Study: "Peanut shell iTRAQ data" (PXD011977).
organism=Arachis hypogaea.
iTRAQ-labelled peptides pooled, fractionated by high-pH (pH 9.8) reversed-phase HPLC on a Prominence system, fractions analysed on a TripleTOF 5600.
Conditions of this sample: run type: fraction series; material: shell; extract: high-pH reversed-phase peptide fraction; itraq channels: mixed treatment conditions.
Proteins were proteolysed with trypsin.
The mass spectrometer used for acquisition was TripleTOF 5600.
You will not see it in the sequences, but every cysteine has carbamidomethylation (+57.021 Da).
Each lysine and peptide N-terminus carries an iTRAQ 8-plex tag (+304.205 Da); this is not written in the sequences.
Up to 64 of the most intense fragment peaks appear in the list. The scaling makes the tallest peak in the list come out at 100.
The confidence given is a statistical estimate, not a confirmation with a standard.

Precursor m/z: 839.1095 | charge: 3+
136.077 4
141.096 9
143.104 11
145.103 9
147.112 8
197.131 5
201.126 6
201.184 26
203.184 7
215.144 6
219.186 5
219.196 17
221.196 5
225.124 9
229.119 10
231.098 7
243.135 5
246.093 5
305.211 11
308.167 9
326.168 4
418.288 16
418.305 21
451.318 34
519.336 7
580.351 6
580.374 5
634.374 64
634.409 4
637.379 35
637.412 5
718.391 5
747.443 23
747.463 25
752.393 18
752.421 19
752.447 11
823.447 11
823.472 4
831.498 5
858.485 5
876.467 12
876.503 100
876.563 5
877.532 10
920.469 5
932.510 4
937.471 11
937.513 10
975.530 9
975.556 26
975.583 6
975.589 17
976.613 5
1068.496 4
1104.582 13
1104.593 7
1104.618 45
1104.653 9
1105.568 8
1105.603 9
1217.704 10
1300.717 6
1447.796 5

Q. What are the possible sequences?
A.
- LTDIEVELTEMNAN[Deamidated]GEK, 0.99

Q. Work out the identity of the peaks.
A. 201.13 = DI-CO internal, 225.12 = IE-H2O internal, 229.12 = DI internal, 231.10 = TE internal, 243.14 = IE internal, 246.09 = MN internal, 305.21 = cleaved tag, 418.31 = b1, 451.32 = y1, 519.34 = b2, 580.35 = y2, 634.37 = b3, 637.38 = y3, 747.46 = b4, 752.42 = y4, 823.45 = y5, 858.49 = b5-H2O, 876.50 = b5, 920.47 = y6-NH3, 937.47 = y6, 975.56 = b6, 1104.62 = b7, 1217.70 = b8, 1300.72 = b9-H2O, 1447.80 = b10

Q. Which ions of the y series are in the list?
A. y1, y2, y3, y4, y5 and y6.

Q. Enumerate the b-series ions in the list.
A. b1, b2, b3, b4, b5, b6, b7, b8 and b10.